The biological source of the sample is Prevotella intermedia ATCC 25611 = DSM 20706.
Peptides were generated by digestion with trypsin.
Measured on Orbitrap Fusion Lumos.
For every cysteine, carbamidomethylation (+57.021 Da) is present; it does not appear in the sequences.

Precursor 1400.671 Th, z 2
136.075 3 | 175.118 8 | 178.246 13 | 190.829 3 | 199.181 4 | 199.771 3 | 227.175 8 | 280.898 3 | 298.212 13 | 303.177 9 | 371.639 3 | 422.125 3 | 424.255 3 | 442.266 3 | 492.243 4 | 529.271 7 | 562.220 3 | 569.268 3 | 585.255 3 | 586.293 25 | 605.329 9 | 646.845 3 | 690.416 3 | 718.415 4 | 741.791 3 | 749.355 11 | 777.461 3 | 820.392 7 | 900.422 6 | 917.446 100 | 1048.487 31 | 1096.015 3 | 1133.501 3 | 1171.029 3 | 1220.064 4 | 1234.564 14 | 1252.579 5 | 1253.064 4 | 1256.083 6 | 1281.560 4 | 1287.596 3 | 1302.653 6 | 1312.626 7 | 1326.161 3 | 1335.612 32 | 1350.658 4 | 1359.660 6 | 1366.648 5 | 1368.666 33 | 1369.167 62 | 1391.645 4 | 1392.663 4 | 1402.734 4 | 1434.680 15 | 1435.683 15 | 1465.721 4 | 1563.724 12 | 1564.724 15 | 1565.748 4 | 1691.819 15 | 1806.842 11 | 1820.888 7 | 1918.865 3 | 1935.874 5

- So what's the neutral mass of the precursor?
  Subtract 1.00728 from the m/z and multiply the result by 2: 2799.327 Da.

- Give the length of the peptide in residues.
  Peptide length = 24 residues.

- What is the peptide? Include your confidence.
  ILAYSGLM[+15.9949]EDKEVTWMPAYGPEQR
Match probability: 0.99
Close rivals: none

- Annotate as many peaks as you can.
  175.118 = y1; 303.177 = y2; 529.271 = y4; 586.293 = y5; 749.355 = y6; 820.392 = y7; 917.446 = y8; 1048.487 = y9; 1234.564 = y10; 1335.612 = y11; 1434.680 = y12; 1563.724 = y13; 1691.819 = y14; 1806.842 = y15; 1935.874 = y16; 227.175 = b2; 298.212 = b3; 605.329 = b6; 718.415 = b7; 1366.648 = b12; 1465.721 = b13; 569.268 = y5-NH3; 900.422 = y8-NH3; 1918.865 = y16-NH3; 1302.653 = b12-CH4SO; 199.181 = a2; 690.416 = a7; 1368.666 = parent-CH4SO(2+); 136.075 = immonium Y; 1369.167 = parent-CH4SO(2+) 13C; 1435.683 = y12 13C; 1564.724 = y13 13C

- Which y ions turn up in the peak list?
  y1, y2, y4, y5, y6, y7, y8, y9, y10, y11, y12, y13, y14, y15 and y16.

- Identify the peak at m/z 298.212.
  The m/z 298.212 peak is b3, meaning the first 3 residues (ILA), charge 1+.

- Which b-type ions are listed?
  b2, b3, b6, b7, b12 and b13.